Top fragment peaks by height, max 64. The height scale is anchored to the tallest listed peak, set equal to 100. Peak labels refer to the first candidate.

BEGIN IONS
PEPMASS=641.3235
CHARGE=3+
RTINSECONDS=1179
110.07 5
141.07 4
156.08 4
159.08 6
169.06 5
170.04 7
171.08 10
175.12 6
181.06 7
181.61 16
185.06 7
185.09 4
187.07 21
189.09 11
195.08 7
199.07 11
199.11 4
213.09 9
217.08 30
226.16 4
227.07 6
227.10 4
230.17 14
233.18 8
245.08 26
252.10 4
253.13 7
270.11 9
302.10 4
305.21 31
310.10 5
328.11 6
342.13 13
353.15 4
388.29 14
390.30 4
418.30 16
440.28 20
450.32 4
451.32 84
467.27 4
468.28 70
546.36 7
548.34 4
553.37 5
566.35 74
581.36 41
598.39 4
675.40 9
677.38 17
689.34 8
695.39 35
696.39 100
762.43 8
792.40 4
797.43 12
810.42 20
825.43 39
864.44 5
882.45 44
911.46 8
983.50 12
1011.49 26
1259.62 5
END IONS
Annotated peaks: b3 = 696.39; y1 = 451.32; y2 = 566.35; b1 = 468.28; b5 = 882.45; b2 = 581.36; b4 = 825.43; y3 = 695.39; cleaved tag = 305.21; TD internal = 217.08; b6 = 1011.49; DE internal = 245.08; EG internal = 187.07; a1 = 440.28; y4 = 810.42; y3-H2O = 677.38; a4 = 797.43; a6 = 983.50; TD-CO internal = 189.09; TD-H2O internal = 199.07; y5 = 911.46; EG-CO internal = 159.08; DE-H2O internal = 227.07; b5-H2O = 864.44; a2 = 553.37; EG-H2O internal = 169.06; y4-H2O = 792.40; y2-H2O = 548.34; y1^2+ = 226.16; DEG internal = 302.10
Candidate peptides:
* [+304.2071]-YLDEGETDEDK[+304.2071] (secure)
Modifications: a TMTpro tag on the N-terminus and a TMTpro tag on K11
Precursor mass error: +1.9 ppm
Explained intensity: 76%
Bond coverage: 10 of 10
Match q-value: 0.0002
Source protein: N(6)-adenosine-methyltransferase non-catalytic subunit METTL14 (METTL14, Q9HCE5)
Residues: 66-76

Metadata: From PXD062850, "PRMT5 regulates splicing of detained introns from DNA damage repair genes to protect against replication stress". This sample is of Homo sapiens origin. Digested with trypsin. Acquired on Orbitrap Eclipse with HCD.